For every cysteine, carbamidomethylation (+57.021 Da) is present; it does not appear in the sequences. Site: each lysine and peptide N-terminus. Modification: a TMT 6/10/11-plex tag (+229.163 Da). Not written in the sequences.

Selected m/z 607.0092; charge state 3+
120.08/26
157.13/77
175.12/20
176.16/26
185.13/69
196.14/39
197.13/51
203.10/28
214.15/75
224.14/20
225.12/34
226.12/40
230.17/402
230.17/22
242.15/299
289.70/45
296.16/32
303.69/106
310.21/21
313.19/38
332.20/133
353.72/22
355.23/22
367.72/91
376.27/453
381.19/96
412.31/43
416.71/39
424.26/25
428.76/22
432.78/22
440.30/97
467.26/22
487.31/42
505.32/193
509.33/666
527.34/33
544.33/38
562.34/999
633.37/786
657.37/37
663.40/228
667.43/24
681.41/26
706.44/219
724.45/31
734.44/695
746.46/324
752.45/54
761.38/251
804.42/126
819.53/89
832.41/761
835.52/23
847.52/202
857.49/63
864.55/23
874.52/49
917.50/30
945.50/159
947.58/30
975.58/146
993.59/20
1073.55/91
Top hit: PLS[+79.9663]PGALQLAGEK
Match probability: 0.99
Modified residues: phosphorylation on S3; Molecular formula: C73[13C]8H138N17[15N]2O25P; Explained intensity: 83%; Bond coverage: 9 of 12; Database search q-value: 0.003
Fragment annotation: 562.34 y3; 633.37 y4; 832.41 b6; 734.44 b6-H3PO4; 509.33 b3-H3PO4; 376.27 y1; 230.17 whole tag; 746.46 y5; 242.15 LQ internal; 761.38 b5; 663.40 b5-H3PO4; 847.52 b7-H3PO4; 505.32 y2; 945.50 b7; 975.58 b8-H3PO4; 804.42 a6; 440.30 b2; 1073.55 b8; 157.13 AL-CO internal; 214.15 LQ-CO internal; 185.13 AL internal; 857.49 y6-NH3; 874.52 y6; 412.31 a2; 487.31 y2-H2O; 226.12 PGA internal; 313.19 ALQ internal; 544.33 y3-H2O; 917.50 a7; 467.26 PGALQ internal; 355.23 LQL internal; 428.76 y6-H2O++

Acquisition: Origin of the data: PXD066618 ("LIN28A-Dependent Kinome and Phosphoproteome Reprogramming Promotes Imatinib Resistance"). The sample under study is from Homo sapiens. Recorded for this sample: material: cells; medium: IMDM with GlutaMAX and 10% fetal bovine serum; extract: pSer/pThr phosphopeptides (Ti4+-IMAC). Proteolytic enzyme: trypsin. The fragmentation method was HCD, and the measurements were made on Q Exactive Plus.